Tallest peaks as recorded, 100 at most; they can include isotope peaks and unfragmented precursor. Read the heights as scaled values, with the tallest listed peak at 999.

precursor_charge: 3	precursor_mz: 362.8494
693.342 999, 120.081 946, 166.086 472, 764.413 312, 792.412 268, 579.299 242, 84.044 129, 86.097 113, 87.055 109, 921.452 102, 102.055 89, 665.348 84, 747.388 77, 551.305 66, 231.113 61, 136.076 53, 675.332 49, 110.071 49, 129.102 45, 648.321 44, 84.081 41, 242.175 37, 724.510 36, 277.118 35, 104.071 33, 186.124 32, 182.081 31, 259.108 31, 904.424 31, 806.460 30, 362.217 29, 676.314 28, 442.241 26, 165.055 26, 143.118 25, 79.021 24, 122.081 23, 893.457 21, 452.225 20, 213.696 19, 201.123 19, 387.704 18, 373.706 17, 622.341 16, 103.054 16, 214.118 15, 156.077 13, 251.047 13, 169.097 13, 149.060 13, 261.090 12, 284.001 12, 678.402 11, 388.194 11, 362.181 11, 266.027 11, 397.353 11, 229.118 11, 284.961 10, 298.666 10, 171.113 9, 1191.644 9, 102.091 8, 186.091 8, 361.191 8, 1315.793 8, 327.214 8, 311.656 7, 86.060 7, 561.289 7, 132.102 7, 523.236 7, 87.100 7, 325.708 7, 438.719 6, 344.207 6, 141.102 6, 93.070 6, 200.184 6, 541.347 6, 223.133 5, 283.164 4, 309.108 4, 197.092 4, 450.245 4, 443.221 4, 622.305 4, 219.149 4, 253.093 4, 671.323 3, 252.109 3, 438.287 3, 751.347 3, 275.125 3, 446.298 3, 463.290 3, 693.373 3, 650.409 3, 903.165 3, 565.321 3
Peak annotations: 84.04 -> imm(E-H2O), 87.06 -> imm(N), 102.06 -> imm(E), 110.07 -> imm(H), 120.08 -> imm(F), 143.12 -> a2, 166.09 -> y1, 171.11 -> b2, 186.12 -> int NV-CO, 201.12 -> int VE-CO, 214.12 -> int NV, 229.12 -> int VE, 252.11 -> int HN, 253.09 -> int DH, 277.12 -> y2-H2O, 327.21 -> b3, 387.70 -> b7-H2O++, 388.19 -> b7-NH3++, 442.24 -> b4, 452.23 -> b8-H2O++, 523.24 -> int RDHN, 551.31 -> a5, 561.29 -> b5-H2O, 579.30 -> b5, 665.35 -> a6, 675.33 -> b6-H2O, 676.31 -> b6-NH3, 693.34 -> b6, 764.41 -> a7, 792.41 -> b7, 893.46 -> a8, 904.42 -> b8-NH3, 921.45 -> b8
Proposed peptide: AVRDHNVEF
Assignment confidence: 99%
Mods: none | Elemental formula: C47H71N15O15 | Precursor mass error: +0.9 ppm | Intensity explained: 79% | Species: Homo sapiens | Order not fixed by the main ion series: A1-V2

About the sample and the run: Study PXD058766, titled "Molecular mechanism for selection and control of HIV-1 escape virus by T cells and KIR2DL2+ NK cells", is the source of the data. The study's record names Homo sapiens and Human immunodeficiency virus 1. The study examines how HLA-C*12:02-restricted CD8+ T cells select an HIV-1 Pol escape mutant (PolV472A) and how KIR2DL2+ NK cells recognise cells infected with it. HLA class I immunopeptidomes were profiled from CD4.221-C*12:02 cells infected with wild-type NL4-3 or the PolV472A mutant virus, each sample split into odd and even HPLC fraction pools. No protease digestion was performed before the peptides were measured. Acquired on Q Exactive HF.